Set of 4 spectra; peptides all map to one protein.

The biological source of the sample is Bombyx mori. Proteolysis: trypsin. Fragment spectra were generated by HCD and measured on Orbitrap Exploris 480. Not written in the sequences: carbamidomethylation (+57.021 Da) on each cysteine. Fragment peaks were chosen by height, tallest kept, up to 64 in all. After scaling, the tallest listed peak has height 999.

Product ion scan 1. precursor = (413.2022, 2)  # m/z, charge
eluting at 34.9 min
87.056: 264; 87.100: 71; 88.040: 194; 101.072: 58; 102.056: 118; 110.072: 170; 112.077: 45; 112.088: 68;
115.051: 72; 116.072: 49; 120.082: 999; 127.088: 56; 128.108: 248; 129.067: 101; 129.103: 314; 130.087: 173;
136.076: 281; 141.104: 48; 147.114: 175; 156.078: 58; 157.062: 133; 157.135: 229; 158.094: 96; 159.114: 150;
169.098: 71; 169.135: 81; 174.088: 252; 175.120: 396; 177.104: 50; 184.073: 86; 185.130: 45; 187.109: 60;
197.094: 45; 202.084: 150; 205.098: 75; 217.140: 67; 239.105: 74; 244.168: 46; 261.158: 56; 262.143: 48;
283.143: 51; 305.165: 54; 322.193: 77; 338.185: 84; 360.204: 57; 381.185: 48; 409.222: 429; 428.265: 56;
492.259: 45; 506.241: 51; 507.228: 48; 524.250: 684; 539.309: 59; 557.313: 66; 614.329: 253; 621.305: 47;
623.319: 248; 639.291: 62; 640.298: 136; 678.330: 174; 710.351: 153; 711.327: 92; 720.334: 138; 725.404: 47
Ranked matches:
1. FGEVM[+15.9949]AR: 99%
Explained peaks: 120.082 imm. F, 175.120 y1, 614.329 y6-CH4SO, 678.330 y6, 102.056 imm. E, 158.094 y1-NH3, 205.098 b2, 112.088 imm. R-NH3, 428.265 y4-CH4SO, 177.104 a2, 621.305 y5, 492.259 y4

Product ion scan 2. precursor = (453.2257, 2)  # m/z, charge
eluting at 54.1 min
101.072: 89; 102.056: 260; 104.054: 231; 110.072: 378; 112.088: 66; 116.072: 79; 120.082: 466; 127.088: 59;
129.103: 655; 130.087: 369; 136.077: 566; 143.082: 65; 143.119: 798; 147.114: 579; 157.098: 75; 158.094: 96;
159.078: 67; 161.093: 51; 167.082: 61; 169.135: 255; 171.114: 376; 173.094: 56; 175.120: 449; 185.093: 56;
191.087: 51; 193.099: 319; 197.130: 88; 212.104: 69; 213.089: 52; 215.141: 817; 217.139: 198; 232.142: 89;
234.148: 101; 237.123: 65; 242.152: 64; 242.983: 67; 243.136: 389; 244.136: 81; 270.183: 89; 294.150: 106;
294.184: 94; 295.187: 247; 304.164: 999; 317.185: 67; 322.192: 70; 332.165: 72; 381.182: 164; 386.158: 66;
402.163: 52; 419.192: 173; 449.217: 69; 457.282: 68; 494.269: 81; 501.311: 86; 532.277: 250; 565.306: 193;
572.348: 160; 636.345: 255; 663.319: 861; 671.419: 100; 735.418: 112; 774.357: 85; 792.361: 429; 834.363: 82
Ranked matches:
1. LEMLDER: 99%
Explained peaks: 304.164 y2, 663.319 y5, 215.141 a2, 175.120 y1, 792.361 y6, 243.136 b2, 102.056 imm. E, 532.277 y4, 104.054 imm. M, 419.192 y3, 158.094 y1-NH3, 774.357 y6-H2O, 332.165 y5^2+, 112.088 imm. R-NH3, 402.163 y3-NH3

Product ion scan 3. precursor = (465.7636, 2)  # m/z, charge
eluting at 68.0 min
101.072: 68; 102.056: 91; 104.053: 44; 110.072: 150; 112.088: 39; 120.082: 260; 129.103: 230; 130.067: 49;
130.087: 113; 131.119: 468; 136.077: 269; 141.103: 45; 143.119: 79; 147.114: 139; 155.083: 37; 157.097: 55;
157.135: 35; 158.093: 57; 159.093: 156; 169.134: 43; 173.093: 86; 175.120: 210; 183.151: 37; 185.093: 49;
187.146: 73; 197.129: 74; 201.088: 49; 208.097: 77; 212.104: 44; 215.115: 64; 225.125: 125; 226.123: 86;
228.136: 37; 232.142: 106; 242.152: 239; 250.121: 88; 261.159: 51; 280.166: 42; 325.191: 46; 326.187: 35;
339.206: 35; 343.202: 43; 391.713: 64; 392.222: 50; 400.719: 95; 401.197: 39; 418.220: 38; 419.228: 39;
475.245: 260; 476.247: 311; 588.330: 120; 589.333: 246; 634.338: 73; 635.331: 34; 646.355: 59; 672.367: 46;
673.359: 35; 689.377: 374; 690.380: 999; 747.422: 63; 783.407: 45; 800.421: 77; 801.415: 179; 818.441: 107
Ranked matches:
1. LQTLGWGR: 99%
Explained peaks: 689.377 y6, 475.245 y4, 242.152 b2, 175.120 y1, 159.093 imm. W, 225.125 b2-NH3, 588.330 y5, 232.142 y2, 101.072 imm. Q, 215.115 y2-NH3, 158.093 y1-NH3, 325.191 b3-H2O, 343.202 b3, 112.088 imm. R-NH3, 401.197 y3-NH3, 418.220 y3

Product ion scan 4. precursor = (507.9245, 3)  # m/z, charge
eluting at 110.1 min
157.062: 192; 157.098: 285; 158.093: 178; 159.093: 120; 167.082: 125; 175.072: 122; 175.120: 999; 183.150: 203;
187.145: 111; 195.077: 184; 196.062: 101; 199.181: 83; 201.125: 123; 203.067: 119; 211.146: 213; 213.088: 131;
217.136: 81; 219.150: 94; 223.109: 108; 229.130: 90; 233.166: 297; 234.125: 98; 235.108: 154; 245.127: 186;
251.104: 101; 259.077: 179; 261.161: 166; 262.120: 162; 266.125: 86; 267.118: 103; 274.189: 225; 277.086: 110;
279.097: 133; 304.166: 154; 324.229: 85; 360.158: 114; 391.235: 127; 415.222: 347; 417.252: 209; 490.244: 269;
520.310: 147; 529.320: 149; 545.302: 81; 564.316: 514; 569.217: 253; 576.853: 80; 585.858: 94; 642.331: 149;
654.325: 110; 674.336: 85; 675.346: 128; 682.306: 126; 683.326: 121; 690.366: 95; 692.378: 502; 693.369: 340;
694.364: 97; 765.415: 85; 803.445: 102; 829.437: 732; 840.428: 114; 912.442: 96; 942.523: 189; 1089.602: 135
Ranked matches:
1. GVEM[+15.9949]FIHQFLER: 99%
Explained peaks: 175.120 y1, 829.437 y6, 564.316 y4, 692.378 y5, 415.222 y6^2+, 233.166 int FI-CO, 157.098 b2, 417.252 y3, 942.523 y7, 259.077 int EM[+15.9949]-H2O, 158.093 y1-NH3, 261.161 int FI, 304.166 y2, 1089.602 y8, 675.346 y5-NH3, 683.326 y10^2+, 277.086 int EM[+15.9949], 266.125 int HQ, 674.336 b11^2+, 545.302 y8^2+

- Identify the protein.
  Leucine carboxyl methyltransferase 1 (A0A8R2DMN2).

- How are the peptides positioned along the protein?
  GVEMFIHQFLER (62-73), FGEVMAR (219-225), LQTLGWGR (250-257), LEMLDER (281-287).

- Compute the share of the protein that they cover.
  The coverage comes to 34 of 315 residues, or 11%.